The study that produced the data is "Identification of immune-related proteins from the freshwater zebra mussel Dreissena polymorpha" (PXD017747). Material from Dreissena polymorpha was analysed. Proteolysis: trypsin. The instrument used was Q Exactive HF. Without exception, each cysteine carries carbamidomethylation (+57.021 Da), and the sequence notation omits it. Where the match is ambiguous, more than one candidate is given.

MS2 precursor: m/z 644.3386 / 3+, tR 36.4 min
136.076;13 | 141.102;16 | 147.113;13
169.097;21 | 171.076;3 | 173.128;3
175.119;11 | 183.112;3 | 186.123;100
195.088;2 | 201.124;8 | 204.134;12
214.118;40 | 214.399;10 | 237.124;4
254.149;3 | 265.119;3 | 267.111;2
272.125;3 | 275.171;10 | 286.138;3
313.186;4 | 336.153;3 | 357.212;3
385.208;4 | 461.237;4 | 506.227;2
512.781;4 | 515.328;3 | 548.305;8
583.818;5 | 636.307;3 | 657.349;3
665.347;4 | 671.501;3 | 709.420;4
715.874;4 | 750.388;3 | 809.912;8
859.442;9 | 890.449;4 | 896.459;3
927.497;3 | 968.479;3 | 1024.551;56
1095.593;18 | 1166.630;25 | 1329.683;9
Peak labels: 147.113: y1; 204.134: y2; 275.171: y3; 461.237: y5; 657.349: y7; 927.497: y9; 1024.551: y10; 512.781: y10(2+); 1095.593: y11; 548.305: y11(2+); 1166.630: y12; 583.818: y12(2+); 1329.683: y13; 665.347: y13(2+); 715.874: y14(2+); 809.912: y16(2+); 859.442: y17(2+); 214.118: b2; 313.186: b3; 750.388: y15-18(2+); 186.123: a2; 141.102: int(AP-28); 169.097: int(AP); 173.128: int(VT-28); 183.112: int(VT-18); 201.124: int(VT); 237.124: int(TY-28); 254.149: int(PVG); 265.119: int(TY); 286.138: int(VGE); 336.153: int(TYA); 136.076: imm Y
Hits:
- NVVTSTYAAPNRPVGEAGK | 99%
Modified residues: none
Calculated monoisotopic mass: 1929.9908 Da
Mass error: +1.6 ppm
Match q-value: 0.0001
Source protein: IF rod domain-containing protein (DPMN_148572, A0A9D4FB47)
Location: 47-65
Protein's organism: Dreissena polymorpha
Order not shown by the fragments: N1-V2, T4-S5, N11-R12, P13-V14, G15-E16